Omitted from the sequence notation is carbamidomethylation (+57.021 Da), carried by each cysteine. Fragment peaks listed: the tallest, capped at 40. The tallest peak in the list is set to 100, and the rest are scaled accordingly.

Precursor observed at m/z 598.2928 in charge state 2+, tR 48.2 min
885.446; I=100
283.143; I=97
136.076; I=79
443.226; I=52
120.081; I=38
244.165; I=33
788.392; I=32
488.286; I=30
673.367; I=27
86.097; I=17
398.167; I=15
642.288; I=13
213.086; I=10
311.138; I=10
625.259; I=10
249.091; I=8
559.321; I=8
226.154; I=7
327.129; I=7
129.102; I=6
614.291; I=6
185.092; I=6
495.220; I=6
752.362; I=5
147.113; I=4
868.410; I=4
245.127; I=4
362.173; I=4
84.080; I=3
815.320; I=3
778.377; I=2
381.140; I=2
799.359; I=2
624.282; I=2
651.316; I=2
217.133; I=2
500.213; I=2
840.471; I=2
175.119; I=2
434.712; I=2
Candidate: YFPDNAPFPK
P(correct): 99%
Modified residues: none
Monoisotopic mass: 1194.5710 Da
Mass error: +0.1 ppm
Cleavages seen: 7 of 9
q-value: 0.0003
From protein: laccase (SMACR_06098, A0A8S8ZT16)
Organism: Sordaria macrospora
Termini: one end was not made by the enzyme
Order taken from the database: Y1-F2, P7-F8
Ions assigned: imm. K-17 (84.080) | imm. F (120.081) | y1-18 (129.102) | imm. Y (136.076) | y1 (147.113) | PD-28 internal (185.092) | PD internal (213.086) | FP-28 internal (217.133) | y2-18 (226.154) | y2 (244.165) | FP internal (245.127) | a2 (283.143) | b2 (311.138) | PDN internal (327.129) | PDNA internal (398.167) | y8-17^2 (434.712) | y8^2 (443.226) | y4 (488.286) | PDNAP internal (495.220) | y5 (559.321) | PDNAPF internal (642.288) | y6 (673.367) | y7 (788.392) | y8 (885.446)

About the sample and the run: The sample comes from Sordaria macrospora. Conditions of this sample: strain: R19027 (wild type); genotype: wild type; genome: PRJNA391581; material: mycelium; time: 7 days; medium: BMM liquid medium; method: trypsin digestion, pH 8. The digesting enzyme was trypsin.